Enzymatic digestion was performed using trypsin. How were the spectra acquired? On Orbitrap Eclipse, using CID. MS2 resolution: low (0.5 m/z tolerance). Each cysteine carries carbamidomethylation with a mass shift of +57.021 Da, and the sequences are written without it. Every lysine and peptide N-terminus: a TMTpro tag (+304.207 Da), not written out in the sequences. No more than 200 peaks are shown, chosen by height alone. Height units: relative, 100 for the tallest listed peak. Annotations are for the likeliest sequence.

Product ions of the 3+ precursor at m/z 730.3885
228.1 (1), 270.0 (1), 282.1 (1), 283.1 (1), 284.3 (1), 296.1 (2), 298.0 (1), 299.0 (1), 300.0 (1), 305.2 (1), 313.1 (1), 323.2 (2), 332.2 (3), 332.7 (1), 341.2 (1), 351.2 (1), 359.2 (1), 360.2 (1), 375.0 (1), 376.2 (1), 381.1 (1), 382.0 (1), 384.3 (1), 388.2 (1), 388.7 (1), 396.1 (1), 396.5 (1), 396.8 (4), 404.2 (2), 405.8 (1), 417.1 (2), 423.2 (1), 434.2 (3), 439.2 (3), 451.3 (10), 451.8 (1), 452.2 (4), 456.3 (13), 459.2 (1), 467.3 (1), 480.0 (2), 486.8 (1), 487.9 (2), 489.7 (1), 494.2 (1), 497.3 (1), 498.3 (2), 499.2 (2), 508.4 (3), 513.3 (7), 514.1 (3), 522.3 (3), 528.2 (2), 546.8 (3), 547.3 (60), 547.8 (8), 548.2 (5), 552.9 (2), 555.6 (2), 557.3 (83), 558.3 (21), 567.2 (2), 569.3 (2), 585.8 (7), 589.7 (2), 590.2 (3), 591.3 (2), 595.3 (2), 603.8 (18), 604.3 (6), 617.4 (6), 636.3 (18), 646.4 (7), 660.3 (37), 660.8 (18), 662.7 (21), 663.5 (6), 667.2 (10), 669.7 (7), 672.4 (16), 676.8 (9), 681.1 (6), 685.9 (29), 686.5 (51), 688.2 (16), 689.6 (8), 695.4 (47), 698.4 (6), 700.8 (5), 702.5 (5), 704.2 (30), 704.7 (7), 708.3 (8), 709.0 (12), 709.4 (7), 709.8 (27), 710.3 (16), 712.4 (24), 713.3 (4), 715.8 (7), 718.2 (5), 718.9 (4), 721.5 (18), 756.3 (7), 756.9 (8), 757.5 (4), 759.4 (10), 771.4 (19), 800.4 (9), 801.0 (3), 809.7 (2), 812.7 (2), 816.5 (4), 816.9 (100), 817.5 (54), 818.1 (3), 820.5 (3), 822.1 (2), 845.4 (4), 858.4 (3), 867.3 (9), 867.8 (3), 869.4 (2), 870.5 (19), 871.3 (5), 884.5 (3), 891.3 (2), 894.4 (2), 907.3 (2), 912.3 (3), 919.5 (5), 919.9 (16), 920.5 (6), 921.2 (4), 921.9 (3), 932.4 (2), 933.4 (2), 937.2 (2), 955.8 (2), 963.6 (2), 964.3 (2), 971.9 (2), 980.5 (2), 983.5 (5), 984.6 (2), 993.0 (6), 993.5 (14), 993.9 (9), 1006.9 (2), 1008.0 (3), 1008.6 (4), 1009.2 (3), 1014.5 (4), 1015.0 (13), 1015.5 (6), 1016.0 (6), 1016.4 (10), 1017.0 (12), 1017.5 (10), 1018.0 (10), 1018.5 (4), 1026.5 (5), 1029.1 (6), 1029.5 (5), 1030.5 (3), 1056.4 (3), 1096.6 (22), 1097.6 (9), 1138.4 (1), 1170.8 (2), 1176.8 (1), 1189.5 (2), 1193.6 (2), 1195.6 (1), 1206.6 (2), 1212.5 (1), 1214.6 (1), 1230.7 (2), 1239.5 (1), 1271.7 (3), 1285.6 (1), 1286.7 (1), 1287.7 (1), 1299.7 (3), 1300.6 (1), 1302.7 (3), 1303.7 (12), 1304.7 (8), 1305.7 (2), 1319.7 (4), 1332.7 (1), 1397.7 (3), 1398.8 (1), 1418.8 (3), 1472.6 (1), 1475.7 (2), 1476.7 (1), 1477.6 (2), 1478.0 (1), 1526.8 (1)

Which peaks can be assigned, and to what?
456.3: y4
557.3: y5 +T
672.4: y6 +D
771.4: y7 +V
870.5: y8 +V
983.5: y9 +I
1096.6: y10 +L
1397.7: y12 +WD
547.3: b6++
1206.6: b7 +L
603.8: b7++
1319.7: b8 +I
660.3: b8++
1418.8: b9 +V
709.8: b9++
759.4: b10++ +V
816.9: b11++ +D
867.3: b12++ +T
1008.0: b15++ +PPS
439.2: y4-NH3
558.3: y5 M+1
871.3: y8 M+1
984.6: y9 M+1
1097.6: y10 M+1
1398.8: y12 M+1

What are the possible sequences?
SRDEWDLIVVDTPPSR (confidence 99%)